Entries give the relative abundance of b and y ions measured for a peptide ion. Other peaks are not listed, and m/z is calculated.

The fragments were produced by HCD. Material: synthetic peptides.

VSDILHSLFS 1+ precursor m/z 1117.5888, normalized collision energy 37
187.108 7 b2
253.118 7 y2
302.135 100 b3
415.219 40 b4
528.303 14 b5
590.293 13 y5
665.362 31 b6
703.377 2 y6
752.394 23 b7

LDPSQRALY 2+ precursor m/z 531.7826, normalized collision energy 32
182.081 15 y1
229.118 15 b2
295.165 2 y2
384.704 2 b7++
417.727 100 y7++
475.241 2 y8++
522.303 4 y4
650.362 16 y5
737.394 50 y6
768.400 5 b7
834.447 74 y7
881.484 3 b8
949.474 7 y8

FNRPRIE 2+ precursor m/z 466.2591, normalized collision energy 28
148.060 25 y1
261.145 10 y2
262.119 17 b2
335.703 15 y5++
336.190 88 b5++
392.732 36 b6++
418.220 37 b3
514.298 100 y4

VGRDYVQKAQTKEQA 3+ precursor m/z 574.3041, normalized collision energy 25
218.114 25 y2
313.198 3 b3
345.682 8 b6++
347.156 7 y3
388.201 17 y7++
409.711 31 b7++
428.225 18 b4
452.248 40 y8++
473.759 44 b8++
475.251 15 y4
509.277 100 b9++
516.278 18 y9++
565.812 7 y10++
573.307 46 b10++
576.299 52 y5
591.289 23 b5
623.831 40 b11++
647.344 19 y11++
687.878 46 b12++
690.357 82 b6
704.357 65 y6
704.857 3 y12++
752.399 55 b13++
775.394 86 y7
811.418 3 y14++
816.429 8 b14++
818.416 89 b7
903.489 25 y8
946.510 21 b8
1031.548 3 y9

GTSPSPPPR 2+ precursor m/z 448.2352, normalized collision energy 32
159.076 3 b2
175.119 4 y1
233.642 57 y4++
272.172 6 y2
277.158 3 y5++
325.685 30 y6++
369.224 26 y3
466.277 100 y4
553.309 49 y5
650.362 58 y6
737.394 14 y7

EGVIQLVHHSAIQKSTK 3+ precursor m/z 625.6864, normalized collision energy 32
147.113 11 y1
187.071 47 b2
248.160 9 y2
286.140 36 b3
335.193 21 y3
399.224 2 b4
463.287 7 y4
500.283 19 y9++
527.282 3 b5
550.796 2 b10++
568.812 54 y10++
591.346 17 y5
618.346 45 y11++
674.888 83 y12++
704.430 8 y6
738.918 95 y13++
775.467 12 y7
795.460 100 y14++
862.499 34 y8
864.973 6 b16++
873.505 16 y16++
999.558 41 y9
1136.617 16 y10

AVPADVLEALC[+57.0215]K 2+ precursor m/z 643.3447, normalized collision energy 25
171.113 3 b2
307.143 1 y2
491.265 2 y4
558.292 100 y10++
620.307 3 y5
733.391 4 y6
832.460 2 y7
947.487 5 y8
1018.524 2 y9
1115.577 8 y10